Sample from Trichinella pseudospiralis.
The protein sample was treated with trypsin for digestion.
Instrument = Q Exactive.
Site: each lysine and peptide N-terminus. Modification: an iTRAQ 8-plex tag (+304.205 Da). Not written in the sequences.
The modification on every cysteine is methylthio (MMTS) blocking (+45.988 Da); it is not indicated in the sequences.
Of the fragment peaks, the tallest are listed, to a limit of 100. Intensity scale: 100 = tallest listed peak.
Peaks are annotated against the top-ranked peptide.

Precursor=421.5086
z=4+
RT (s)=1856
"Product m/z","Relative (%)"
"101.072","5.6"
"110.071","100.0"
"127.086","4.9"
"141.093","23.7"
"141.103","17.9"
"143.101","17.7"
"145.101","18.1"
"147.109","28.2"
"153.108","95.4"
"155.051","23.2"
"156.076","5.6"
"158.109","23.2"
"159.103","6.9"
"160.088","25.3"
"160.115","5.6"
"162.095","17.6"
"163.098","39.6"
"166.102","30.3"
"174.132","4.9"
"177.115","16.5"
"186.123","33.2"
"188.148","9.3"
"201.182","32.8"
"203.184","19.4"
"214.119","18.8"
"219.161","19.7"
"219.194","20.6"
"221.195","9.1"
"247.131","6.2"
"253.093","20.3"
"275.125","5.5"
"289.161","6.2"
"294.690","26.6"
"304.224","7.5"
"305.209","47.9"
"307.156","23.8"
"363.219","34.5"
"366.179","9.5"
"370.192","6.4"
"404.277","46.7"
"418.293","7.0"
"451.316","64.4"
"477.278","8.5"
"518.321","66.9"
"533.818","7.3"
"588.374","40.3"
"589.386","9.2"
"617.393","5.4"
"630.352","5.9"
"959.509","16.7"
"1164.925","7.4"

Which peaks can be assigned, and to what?
y1 +K = 451.316, y2 +H = 588.374, y2++ = 294.690, y3++ +H = 363.219, y5++ +LD = 477.278, y6++ +I = 533.818, b1 +V = 404.277, b2 +N = 518.321, b3 +V = 617.393, imm(H) = 110.071, whole tag = 305.209

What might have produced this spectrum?
VNVILDHHK, probability 99%

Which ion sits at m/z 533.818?
The peak at m/z 533.818 comes from y6++, that is, the last 6 residues (ILDHHK), charge 2+.

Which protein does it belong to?
TEP1-F (CD109, A0A0V1IDF7), residues 859 to 867.

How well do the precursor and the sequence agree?
The error is -2.1 ppm, given a calculated m/z of 421.5095.